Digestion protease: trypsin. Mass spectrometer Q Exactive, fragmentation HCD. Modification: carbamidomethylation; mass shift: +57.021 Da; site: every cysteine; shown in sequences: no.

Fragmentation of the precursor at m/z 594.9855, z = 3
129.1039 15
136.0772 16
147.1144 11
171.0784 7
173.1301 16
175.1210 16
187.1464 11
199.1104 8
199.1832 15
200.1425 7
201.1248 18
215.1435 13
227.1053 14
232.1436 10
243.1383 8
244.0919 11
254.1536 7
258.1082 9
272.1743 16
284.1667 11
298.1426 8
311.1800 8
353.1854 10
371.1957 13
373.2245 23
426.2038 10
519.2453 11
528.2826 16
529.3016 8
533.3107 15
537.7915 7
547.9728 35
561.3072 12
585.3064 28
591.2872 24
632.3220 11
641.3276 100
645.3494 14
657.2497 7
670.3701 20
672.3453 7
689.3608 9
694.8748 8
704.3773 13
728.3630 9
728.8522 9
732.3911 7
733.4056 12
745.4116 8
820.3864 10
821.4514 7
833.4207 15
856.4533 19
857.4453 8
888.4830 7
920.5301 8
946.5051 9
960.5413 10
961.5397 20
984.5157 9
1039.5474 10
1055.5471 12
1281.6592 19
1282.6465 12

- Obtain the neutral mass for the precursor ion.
  A neutral mass of 1781.935 Da follows from (m/z − 1.00728) × 3.

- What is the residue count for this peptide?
  It has 16 residues.

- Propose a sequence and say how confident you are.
  LSTSIPEAQWHSSLAR (99%)

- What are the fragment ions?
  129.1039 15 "n/a"
136.0772 16 "n/a"
147.1144 11 "n/a"
171.0784 7 "n/a"
173.1301 16 "a2"
175.1210 16 "y1"
187.1464 11 "n/a"
199.1104 8 "n/a"
199.1832 15 "n/a"
200.1425 7 "n/a"
201.1248 18 "b2"
215.1435 13 "n/a"
227.1053 14 "n/a"
232.1436 10 "n/a"
243.1383 8 "n/a"
244.0919 11 "n/a"
254.1536 7 "n/a"
258.1082 9 "n/a"
272.1743 16 "n/a"
284.1667 11 "b3-H2O"
298.1426 8 "internal PEA"
311.1800 8 "n/a"
353.1854 10 "n/a"
371.1957 13 "b4-H2O"
373.2245 23 "n/a"
426.2038 10 "internal PEAQ"
519.2453 11 "n/a"
528.2826 16 "y9²⁺"
529.3016 8 "n/a"
533.3107 15 "y5"
537.7915 7 "n/a"
547.9728 35 "n/a"
561.3072 12 "n/a"
585.3064 28 "n/a"
591.2872 24 "n/a"
632.3220 11 "y11-H2O²⁺"
641.3276 100 "y11²⁺"
645.3494 14 "n/a"
657.2497 7 "n/a"
670.3701 20 "y6"
672.3453 7 "n/a"
689.3608 9 "y12-NH3²⁺"
694.8748 8 "n/a"
704.3773 13 "n/a"
728.3630 9 "n/a"
728.8522 9 "n/a"
732.3911 7 "n/a"
733.4056 12 "n/a"
745.4116 8 "n/a"
820.3864 10 "n/a"
821.4514 7 "n/a"
833.4207 15 "n/a"
856.4533 19 "y7"
857.4453 8 "n/a"
888.4830 7 "n/a"
920.5301 8 "n/a"
946.5051 9 "n/a"
960.5413 10 "n/a"
961.5397 20 "n/a"
984.5157 9 "y8"
1039.5474 10 "n/a"
1055.5471 12 "y9"
1281.6592 19 "y11"
1282.6465 12 "n/a"